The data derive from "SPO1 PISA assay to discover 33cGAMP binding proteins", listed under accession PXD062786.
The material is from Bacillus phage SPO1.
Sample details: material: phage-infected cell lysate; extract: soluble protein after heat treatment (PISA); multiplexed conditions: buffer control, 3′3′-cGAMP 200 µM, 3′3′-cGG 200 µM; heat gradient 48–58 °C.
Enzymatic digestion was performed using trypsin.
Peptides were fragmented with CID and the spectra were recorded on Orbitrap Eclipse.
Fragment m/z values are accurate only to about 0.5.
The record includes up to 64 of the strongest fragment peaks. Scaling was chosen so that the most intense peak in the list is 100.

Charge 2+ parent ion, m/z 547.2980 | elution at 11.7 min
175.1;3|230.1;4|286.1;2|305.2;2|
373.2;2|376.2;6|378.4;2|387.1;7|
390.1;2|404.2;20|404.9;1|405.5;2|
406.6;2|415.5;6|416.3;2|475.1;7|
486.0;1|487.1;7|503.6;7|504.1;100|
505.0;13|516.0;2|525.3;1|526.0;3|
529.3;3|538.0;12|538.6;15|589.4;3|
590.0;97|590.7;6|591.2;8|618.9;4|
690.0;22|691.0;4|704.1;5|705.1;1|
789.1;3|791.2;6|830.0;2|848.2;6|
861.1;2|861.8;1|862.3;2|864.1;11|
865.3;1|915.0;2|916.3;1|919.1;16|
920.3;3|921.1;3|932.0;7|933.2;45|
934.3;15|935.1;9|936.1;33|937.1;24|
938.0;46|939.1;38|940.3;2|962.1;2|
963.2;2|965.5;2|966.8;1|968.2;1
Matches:
1. (+304.21)-VADNSGAR, probability 99%
PTMs: a TMTpro tag on the N-terminus
Calculated monoisotopic mass: 1092.5848 Da
Precursor mass error: -3.1 ppm
Explained intensity: 49%
Cleavages seen: 7 of 7
Neutral mass: 1092.581 Da
Fragment ions: 175.1 y1, 390.1 y4, 504.1 y5, 690.0 y7, 404.2 b1, 475.1 b2, 590.0 b3, 704.1 b4, 791.2 b5, 848.2 b6, 919.1 b7, 487.1 y5-NH3, 376.2 a1, 538.0 precursor-H2O++, 505.0 y5 iso1, 691.0 y7 iso1, 705.1 b4 iso1, 920.3 b7 iso1